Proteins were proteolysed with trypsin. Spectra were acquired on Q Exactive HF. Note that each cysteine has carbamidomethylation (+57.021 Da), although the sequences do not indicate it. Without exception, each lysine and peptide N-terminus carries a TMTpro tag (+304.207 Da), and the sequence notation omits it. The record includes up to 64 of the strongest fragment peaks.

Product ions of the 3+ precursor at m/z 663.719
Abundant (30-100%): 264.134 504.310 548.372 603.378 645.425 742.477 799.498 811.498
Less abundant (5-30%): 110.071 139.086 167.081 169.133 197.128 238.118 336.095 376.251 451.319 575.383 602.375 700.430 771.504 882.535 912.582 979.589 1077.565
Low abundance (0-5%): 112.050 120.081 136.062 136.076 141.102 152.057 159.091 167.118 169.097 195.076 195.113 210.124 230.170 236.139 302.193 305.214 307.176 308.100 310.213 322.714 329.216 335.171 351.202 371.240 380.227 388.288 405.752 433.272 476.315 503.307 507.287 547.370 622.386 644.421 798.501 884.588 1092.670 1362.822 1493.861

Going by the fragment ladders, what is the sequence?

Precursor m/z = 663.719, charge = 3+, neutral mass = 1988.135 Da.

Stepping through the y ions from the C-terminus, beginning from water plus a proton (19.018):
y1 451.319: +432.301 = K(+304.21)
y2 548.372: +97.053 = P
y3 645.425: +97.053 = P
y4 742.477: +97.052 = P
y? 1077.565: +335.088 = unidentified residues
What is left from the last y ion to MH+: 911.58 = unidentified residues

b ladder, read from the N-terminal end, beginning with a proton (1.007):
b1 376.251: +375.244 = A with the terminal +304.21
b2 433.272: +57.021 = G
b3 504.310: +71.038 = A
b4 603.378: +99.068 = V
b5 700.430: +97.052 = P
b6 799.498: +99.068 = V
b7 912.582: +113.084 = L/I

That gives AGAVPVL(335.088 Da)PPPK; these steps do not settle the rest. Any L could be I.

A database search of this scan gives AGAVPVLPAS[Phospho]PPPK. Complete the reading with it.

PAS[Phospho] weighs 335.088, for the gap of 335.088.
The peptide's calculated mass is 1988.136 Da.

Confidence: very high
Peak annotations:
y1	451.319
y2	548.372
y3	645.425
y4	742.477
y7	1077.565
b1	376.251
b2	433.272
b3	504.310
b4	603.378
b5	700.430
b6	799.498
b7	912.582
y5-H3PO4	811.498
y6-H3PO4	882.535
y7-H3PO4	979.589
y8-H3PO4	1092.670
a3	476.315
a4	575.383
a6	771.504
a7	884.588
internal PA-CO	141.102
internal PP-CO	167.118
internal PA	169.097
internal VP-CO	169.133
internal PP	195.113
internal VP	197.128
internal PVL	310.213
internal PAS[Phospho]	336.095
intact tag	305.214